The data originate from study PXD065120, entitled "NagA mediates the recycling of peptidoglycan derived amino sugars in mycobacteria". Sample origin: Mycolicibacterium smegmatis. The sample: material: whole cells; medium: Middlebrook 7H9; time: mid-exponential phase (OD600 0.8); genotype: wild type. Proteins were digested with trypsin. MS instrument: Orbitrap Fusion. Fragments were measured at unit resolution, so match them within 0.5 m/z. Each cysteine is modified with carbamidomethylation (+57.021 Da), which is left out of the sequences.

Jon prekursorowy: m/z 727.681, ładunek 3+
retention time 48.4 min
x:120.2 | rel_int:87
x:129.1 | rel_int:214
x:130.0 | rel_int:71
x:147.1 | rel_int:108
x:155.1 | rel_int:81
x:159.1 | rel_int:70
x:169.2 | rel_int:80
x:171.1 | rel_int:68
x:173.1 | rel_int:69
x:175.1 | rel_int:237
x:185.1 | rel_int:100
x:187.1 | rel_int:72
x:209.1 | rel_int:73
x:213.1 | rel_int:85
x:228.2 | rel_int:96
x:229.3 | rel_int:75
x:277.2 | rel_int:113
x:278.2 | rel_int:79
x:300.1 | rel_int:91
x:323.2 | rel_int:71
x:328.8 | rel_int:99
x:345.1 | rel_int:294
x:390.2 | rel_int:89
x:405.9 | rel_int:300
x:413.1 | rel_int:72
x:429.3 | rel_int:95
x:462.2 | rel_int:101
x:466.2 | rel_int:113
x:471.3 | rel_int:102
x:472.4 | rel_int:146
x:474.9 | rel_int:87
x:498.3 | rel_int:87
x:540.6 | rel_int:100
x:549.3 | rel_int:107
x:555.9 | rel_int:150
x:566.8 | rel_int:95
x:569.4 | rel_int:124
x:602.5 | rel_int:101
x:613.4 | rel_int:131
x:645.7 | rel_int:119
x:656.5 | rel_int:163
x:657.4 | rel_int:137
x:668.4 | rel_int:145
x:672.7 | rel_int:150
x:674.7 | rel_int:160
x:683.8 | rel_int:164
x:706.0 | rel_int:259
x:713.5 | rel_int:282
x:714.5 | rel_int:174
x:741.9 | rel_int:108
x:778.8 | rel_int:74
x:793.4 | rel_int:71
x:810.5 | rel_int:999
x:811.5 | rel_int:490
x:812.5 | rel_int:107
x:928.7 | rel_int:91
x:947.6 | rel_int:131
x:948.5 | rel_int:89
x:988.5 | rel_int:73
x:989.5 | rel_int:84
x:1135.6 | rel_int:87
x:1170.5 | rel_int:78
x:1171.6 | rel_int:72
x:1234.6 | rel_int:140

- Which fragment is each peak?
  175.1 is y1 | 345.1 is y3 | 173.1 is y3++ | 656.5 is y6 | 328.8 is y6++ | 713.5 is y7 | 810.5 is y8 | 405.9 is y8++ | 947.6 is y9 | 668.4 is y13++ | 741.9 is y14++ | 602.5 is y17+++ | 988.5 is b10 | 1135.6 is b11 | 1234.6 is b12 | 228.2 is y2-H2O | 793.4 is y8-NH3 | 120.2 is Imm-F | 811.5 is y8 iso1 | 948.5 is y9 iso1

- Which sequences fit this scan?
  GGFDGQHFAAM[+15.9949]VHPGPVDVAR, 0.99

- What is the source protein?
  Peptidase M20 domain-containing protein 2 (MSMEG_1679, A0QT17), residues 140 to 160.

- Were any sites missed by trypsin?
  It has none.